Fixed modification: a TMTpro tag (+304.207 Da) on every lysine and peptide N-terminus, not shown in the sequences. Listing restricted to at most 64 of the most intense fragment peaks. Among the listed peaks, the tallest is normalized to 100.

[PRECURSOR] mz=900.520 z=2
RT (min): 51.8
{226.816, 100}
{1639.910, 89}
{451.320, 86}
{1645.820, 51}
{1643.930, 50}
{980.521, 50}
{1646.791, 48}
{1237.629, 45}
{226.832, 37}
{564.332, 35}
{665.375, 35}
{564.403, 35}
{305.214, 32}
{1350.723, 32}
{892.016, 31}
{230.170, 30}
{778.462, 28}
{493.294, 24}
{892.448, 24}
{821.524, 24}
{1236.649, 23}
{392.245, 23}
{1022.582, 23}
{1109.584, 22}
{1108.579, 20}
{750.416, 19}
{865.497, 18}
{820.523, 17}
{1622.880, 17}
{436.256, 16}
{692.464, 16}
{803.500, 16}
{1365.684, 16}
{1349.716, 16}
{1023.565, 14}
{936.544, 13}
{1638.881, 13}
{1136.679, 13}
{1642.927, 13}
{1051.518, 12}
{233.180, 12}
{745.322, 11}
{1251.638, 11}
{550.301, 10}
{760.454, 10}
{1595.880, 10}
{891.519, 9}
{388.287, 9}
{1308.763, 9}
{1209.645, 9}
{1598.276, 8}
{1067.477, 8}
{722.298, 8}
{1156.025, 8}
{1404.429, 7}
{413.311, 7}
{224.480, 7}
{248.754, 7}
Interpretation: STATLSDQQIK
Estimated confidence: very high
Formula: C65[13C]14H136N16[15N]4O26 | Monoisotopic mass: 1799.0286 Da | From protein: Uncharacterized protein (Bd0075, Q6MRK3) | Residues: 220-230 | Taxon: Bdellovibrio bacteriovorus | Neutral mass: 1799.025 Da | Residues whose order the peaks leave open: none
Identified fragments:
{226.816, 100} n/a
{1639.910, 89} n/a
{451.320, 86} y1
{1645.820, 51} n/a
{1643.930, 50} n/a
{980.521, 50} b7
{1646.791, 48} n/a
{1237.629, 45} n/a
{226.832, 37} n/a
{564.332, 35} b3
{665.375, 35} b4
{564.403, 35} y2
{305.214, 32} tag ion
{1350.723, 32} n/a
{892.016, 31} p-NH3++
{230.170, 30} n/a
{778.462, 28} b5
{493.294, 24} b2
{892.448, 24} n/a
{821.524, 24} n/a
{1236.649, 23} b9
{392.245, 23} b1
{1022.582, 23} y6
{1109.584, 22} b8 isotope
{1108.579, 20} b8
{750.416, 19} n/a
{865.497, 18} b6
{820.523, 17} y4
{1622.880, 17} n/a
{436.256, 16} n/a
{692.464, 16} y3
{803.500, 16} y4-NH3
{1365.684, 16} n/a
{1349.716, 16} b10
{1023.565, 14} n/a
{936.544, 13} n/a
{1638.881, 13} n/a
{1136.679, 13} n/a
{1642.927, 13} n/a
{1051.518, 12} n/a
{233.180, 12} n/a
{745.322, 11} n/a
{1251.638, 11} n/a
{550.301, 10} n/a
{760.454, 10} b5-H2O
{1595.880, 10} n/a
{891.519, 9} p-H2O++
{388.287, 9} n/a
{1308.763, 9} n/a
{1209.645, 9} n/a
{1598.276, 8} n/a
{1067.477, 8} n/a
{722.298, 8} n/a
{1156.025, 8} n/a
{1404.429, 7} n/a
{413.311, 7} n/a
{224.480, 7} n/a
{248.754, 7} n/a
Probably mixed in: MNNNTTAPTYTLR/2 at m/z 900.96, with b2 550.301, y6 750.416, b7 1051.518, y11 1251.638, y12 1365.684

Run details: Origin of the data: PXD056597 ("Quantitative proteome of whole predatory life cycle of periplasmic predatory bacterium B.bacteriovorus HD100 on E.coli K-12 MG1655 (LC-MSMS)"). The sample was obtained from Bdellovibrio bacteriovorus HD100. Conditions of this sample: strain: HD100 and K-12 MG1655; material: cell pellet; genotype: wild type; medium: Ca/HEPES buffer. Digestion enzyme: trypsin. What were the spectra measured on? Orbitrap Fusion Lumos.